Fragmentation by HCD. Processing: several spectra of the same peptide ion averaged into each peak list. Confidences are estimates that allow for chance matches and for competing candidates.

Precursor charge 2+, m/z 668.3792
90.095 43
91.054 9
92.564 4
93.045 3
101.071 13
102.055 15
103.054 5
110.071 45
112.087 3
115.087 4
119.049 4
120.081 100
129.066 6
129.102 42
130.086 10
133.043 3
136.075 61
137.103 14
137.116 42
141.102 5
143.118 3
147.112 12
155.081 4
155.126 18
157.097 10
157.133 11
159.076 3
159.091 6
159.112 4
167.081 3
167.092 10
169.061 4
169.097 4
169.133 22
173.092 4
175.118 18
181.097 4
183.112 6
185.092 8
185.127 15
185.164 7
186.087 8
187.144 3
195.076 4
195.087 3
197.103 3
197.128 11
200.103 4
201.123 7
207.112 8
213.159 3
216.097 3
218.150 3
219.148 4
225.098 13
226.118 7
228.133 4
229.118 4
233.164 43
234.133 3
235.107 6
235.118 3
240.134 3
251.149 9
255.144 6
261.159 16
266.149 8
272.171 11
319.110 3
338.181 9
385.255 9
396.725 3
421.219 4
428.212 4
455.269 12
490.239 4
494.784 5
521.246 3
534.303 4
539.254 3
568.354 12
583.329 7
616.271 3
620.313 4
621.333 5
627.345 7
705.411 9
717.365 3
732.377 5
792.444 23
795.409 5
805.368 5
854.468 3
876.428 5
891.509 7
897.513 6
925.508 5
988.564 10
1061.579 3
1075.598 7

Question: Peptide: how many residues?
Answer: A total of 12 residues.

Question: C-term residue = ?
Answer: That is lysine (K).

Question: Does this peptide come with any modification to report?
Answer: Yes, as follows: a heavy SILAC label on K12.

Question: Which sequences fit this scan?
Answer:
1. IFSPVSHLNSVK(+8.01) (prob. 0.99)

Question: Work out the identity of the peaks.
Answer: 110.071: imm H, 120.081: imm F, 137.116: y1-H2O, 155.126: y1, 233.164: a2, 261.159: b2, 338.181: internal-SHL, 396.725: y7(2+), 421.219: internal-PVSH, 455.269: y4, 494.784: y9(2+), 534.303: internal-PVSHL, 568.354: y5, 705.411: y6, 792.444: y7, 891.509: y8, 988.564: y9, 1075.598: y10